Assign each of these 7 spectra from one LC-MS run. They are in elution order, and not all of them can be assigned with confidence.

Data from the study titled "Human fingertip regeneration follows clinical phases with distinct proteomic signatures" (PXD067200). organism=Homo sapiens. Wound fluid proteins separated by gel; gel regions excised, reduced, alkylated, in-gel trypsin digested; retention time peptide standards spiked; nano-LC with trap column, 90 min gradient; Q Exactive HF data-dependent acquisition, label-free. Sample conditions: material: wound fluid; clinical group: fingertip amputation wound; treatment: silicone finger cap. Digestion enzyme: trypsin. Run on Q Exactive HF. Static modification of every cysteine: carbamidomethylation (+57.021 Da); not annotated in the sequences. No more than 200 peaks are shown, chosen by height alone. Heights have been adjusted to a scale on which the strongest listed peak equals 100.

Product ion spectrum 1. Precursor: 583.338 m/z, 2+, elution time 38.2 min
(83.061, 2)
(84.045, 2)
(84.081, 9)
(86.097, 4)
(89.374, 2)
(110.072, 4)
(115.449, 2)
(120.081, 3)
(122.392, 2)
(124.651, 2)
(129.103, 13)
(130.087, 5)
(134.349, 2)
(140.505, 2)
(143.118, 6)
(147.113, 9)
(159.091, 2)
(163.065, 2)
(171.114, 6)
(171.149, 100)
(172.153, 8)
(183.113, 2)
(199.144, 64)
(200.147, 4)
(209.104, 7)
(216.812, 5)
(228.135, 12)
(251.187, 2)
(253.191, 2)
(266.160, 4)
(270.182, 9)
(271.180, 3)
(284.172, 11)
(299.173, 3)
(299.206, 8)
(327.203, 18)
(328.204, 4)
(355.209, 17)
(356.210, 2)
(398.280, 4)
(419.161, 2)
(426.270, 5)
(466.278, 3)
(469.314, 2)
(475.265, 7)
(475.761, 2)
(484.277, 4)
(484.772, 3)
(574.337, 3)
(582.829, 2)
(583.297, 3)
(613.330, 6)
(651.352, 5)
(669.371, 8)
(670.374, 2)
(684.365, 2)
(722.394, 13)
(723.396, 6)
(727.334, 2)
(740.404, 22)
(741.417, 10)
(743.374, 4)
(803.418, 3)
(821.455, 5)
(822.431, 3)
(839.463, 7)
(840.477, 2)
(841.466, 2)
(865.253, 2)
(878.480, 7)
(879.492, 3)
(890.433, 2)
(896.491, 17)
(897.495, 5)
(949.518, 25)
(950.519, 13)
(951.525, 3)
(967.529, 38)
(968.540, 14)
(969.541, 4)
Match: no peptide assigned

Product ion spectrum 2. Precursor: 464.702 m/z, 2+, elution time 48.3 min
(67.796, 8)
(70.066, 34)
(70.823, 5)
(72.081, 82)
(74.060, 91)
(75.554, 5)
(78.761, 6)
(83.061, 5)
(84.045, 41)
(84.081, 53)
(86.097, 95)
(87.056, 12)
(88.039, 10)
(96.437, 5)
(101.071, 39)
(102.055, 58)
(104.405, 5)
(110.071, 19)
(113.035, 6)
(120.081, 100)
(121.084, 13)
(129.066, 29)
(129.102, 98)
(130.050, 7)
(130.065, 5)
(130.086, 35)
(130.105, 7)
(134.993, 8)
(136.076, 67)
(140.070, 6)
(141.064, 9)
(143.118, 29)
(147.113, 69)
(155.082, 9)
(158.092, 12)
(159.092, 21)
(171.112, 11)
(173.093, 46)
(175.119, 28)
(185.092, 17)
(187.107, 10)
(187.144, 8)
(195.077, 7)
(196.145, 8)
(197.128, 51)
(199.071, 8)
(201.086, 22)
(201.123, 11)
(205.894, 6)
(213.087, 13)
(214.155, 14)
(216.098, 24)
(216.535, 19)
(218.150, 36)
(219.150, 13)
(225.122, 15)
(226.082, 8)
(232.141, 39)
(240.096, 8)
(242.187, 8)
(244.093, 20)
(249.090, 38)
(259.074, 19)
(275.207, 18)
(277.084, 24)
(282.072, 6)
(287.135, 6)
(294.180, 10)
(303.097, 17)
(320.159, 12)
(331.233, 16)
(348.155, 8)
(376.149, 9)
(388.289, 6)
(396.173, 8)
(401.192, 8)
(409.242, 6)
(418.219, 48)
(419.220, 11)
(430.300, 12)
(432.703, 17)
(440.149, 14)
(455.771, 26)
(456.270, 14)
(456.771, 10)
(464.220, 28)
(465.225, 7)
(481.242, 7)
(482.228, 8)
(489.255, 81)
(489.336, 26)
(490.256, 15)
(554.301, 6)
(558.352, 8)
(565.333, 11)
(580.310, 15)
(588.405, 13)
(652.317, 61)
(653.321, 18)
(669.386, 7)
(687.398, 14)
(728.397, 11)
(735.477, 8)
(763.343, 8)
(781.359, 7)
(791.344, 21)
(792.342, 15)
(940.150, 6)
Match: M(+15.99)EYAWGR
Confidence in the match: 99%
Monoisotopic mass: 927.3909 Da
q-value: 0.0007
Termini: one end was not made by the enzyme
Fragment annotation:
mz,ion
175.119,y1
232.141,y2
418.219,y3
489.255,y4
652.317,y5
781.359,y6
277.084,b2
440.149,b3
158.092,y1-NH3
401.192,y3-NH3
763.343,y6-H2O
213.087,b2-CH4SO
259.074,b2-H2O
376.149,b3-CH4SO
249.090,a2
432.703,prec-CH4SO++
84.045,imm. E-H2O
102.055,imm. E
136.076,imm. Y
159.092,imm. W
419.220,y3 13C
490.256,y4 13C
653.321,y5 13C

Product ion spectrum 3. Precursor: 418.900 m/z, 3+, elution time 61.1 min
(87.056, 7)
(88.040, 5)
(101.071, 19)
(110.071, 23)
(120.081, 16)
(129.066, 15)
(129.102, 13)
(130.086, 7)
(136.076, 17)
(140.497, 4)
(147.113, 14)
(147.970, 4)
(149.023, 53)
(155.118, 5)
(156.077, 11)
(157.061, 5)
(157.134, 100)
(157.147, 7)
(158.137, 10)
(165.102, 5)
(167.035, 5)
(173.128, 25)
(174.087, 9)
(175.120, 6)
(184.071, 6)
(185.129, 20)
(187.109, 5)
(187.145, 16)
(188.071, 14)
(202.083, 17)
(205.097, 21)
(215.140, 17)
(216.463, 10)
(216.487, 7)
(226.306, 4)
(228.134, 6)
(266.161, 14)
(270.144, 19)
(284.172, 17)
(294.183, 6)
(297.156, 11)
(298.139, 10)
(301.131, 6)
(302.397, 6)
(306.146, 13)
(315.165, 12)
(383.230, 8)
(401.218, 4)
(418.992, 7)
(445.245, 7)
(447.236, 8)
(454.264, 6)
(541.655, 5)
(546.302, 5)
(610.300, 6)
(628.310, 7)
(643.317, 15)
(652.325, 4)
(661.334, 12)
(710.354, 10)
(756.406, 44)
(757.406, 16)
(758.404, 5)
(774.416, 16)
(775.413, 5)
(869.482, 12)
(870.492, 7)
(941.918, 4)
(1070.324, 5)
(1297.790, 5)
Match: unknown

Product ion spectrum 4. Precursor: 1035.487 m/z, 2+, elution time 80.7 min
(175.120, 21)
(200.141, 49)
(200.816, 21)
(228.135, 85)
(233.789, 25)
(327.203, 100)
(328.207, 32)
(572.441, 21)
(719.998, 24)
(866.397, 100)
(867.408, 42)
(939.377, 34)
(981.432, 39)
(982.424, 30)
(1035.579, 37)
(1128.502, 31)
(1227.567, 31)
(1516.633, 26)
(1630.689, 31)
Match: NLVINCEVFDPQEHENI
Confidence in the match: 99%
Monoisotopic mass: 2068.9524 Da
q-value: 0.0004
Termini: one end was not made by the enzyme
Fragment annotation:
mz,ion
866.397,y7
981.432,y8
1128.502,y9
1227.567,y10
1516.633,y12
1630.689,y13
228.135,b2
327.203,b3
200.141,a2
328.207,b3 13C
867.408,y7 13C

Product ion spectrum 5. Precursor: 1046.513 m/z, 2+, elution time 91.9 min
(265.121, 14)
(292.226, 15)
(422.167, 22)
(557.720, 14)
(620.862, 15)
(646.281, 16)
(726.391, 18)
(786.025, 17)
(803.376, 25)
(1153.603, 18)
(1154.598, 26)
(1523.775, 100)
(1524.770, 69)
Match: SNYGFPSSVQAIDAAVFYR
Confidence in the match: 60%
Fragment annotation:
mz,ion
726.391,y6
1153.603,y10
1523.775,y14
422.167,b4
1524.770,y14 13C

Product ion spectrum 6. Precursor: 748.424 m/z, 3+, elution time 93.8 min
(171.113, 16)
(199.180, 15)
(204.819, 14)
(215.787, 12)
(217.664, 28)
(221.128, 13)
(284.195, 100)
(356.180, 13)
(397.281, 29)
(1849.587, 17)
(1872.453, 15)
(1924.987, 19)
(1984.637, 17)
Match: no confident match

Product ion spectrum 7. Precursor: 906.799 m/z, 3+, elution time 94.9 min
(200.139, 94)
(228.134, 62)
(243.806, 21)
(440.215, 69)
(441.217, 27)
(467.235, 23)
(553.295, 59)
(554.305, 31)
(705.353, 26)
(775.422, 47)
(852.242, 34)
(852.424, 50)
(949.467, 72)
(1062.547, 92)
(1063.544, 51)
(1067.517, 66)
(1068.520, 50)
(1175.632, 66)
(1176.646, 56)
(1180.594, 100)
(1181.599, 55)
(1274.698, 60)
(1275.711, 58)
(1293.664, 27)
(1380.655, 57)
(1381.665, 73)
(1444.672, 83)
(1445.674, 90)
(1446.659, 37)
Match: none found